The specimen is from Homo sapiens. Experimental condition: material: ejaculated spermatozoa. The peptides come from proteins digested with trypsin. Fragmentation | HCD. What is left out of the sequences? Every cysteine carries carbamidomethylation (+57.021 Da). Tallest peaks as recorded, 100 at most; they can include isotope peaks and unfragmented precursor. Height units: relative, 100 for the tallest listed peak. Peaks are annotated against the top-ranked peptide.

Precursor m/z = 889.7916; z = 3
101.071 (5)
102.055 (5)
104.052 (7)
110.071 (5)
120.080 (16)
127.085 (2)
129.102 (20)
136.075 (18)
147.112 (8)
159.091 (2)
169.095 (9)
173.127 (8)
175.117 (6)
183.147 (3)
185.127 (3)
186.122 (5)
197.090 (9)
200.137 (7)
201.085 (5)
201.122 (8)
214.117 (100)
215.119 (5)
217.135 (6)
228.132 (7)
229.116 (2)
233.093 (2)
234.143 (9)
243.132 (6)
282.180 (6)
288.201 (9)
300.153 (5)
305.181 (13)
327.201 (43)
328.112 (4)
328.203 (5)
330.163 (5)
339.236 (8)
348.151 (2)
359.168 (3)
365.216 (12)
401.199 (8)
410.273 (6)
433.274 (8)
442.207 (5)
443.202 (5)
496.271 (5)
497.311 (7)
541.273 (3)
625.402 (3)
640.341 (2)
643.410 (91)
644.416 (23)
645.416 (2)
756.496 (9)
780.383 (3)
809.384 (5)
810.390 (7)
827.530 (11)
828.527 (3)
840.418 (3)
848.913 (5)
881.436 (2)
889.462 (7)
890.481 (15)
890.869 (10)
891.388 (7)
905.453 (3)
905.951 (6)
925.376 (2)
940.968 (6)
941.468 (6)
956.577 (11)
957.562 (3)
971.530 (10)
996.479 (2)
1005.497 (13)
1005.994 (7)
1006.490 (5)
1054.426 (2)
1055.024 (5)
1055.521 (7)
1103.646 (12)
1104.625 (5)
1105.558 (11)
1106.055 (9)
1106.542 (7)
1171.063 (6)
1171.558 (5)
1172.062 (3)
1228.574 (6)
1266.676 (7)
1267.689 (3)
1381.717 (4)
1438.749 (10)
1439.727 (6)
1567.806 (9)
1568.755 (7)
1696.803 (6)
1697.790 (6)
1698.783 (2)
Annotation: 147.112 = y1 +K | 234.143 = y2 +S | 305.181 = y3 +A | 433.274 = y4 +K | 643.410 = y6 +PL | 756.496 = y7 +I | 827.530 = y8 +A | 956.577 = y9 +E | 1103.646 = y10 +F | 1266.676 = y11 +Y | 1381.717 = y12 +D | 1438.749 = y13 +G | 1567.806 = y14 +E | 1696.803 = y15 +E | 848.913 = y15++ | 905.453 = y16++ +L | 940.968 = y17++ +A | 1005.497 = y18++ +E | 1055.024 = y19++ +V | 1105.558 = y20++ +T | 1171.063 = y21++ +M | 214.117 = b2 +VN | 327.201 = b3 +L | 971.530 = b9 | 129.102 = y1-H2O | 625.402 = y6-H2O | 996.479 = y18-H2O++ | 197.090 = b2-NH3 | 541.273 = b5-H2O | 640.341 = b6-H2O | 840.418 = b8-H2O | 186.122 = a2 | 173.127 = int. TV-CO | 185.127 = int. AL | 200.137 = int. KA | 201.085 = int. EA | 201.122 = int. TV | 228.132 = int. NL | 229.116 = int. VE | 233.093 = int. MT | 243.132 = int. LE | 282.180 = int. AIP | 300.153 = int. VEA | 330.163 = int. TVE | 339.236 = int. PLK | 348.151 = int. FEA | 401.199 = int. TVEA | 410.273 = int. PLKA | 102.055 = imm E | 104.052 = imm M | 120.080 = imm F | 136.075 = imm Y | 215.119 = b2 isotope | 328.203 = b3 isotope | 644.416 = y6 isotope | 645.416 = y6 2nd isotope | 828.527 = y8 isotope | 941.468 = y17++ isotope | 1005.994 = y18++ isotope | 1006.490 = y18++ 2nd isotope | 1055.521 = y19++ isotope | 1106.055 = y20++ isotope | 1171.558 = y21++ isotope | 1172.062 = y21++ 2nd isotope | 1267.689 = y11 isotope
Top candidate: VNLMTVEALEEGDYFEAIPLKASK (very high)
PTMs: none; Molecular formula: C120H191N27O39S; Mass error: +0.6 ppm; Bond coverage: 21 of 23; Protein: Calmin (CLMN, Q96JQ2); Location: 542-565; Taxon: Homo sapiens; Order not fixed by the main ion series: V1-N2, P19-L20